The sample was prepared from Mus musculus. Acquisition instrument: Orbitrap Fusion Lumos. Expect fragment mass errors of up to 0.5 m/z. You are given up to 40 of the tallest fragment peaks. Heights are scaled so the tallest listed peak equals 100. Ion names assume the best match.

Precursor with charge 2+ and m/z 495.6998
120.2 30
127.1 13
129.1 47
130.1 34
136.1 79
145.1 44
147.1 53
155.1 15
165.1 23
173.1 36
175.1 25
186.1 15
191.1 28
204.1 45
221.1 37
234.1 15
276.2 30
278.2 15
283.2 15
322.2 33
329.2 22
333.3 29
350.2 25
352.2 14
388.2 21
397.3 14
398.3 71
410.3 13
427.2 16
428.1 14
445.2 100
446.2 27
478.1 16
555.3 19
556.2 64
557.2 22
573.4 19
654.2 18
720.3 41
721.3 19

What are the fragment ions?
y1 +K at 147.1 | y2 +G at 204.1 | b2 +AT at 173.1 | y1-H2O at 129.1 | y2-H2O at 186.1 | y4-H3PO4 at 388.2 | y5-H3PO4 at 445.2 | y6-H3PO4 at 573.4 | y7-H3PO4 at 720.3 | b2-H2O at 155.1 | a2 at 145.1 | b6-H2O or y6-NH3 at 654.2 | Imm-F at 120.2 | y5-H3PO4 iso1 at 446.2 | y7-H3PO4 iso1 at 721.3

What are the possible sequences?
ATFQGS(ph)DGK
Posterior probability: 0.99
Other candidates: none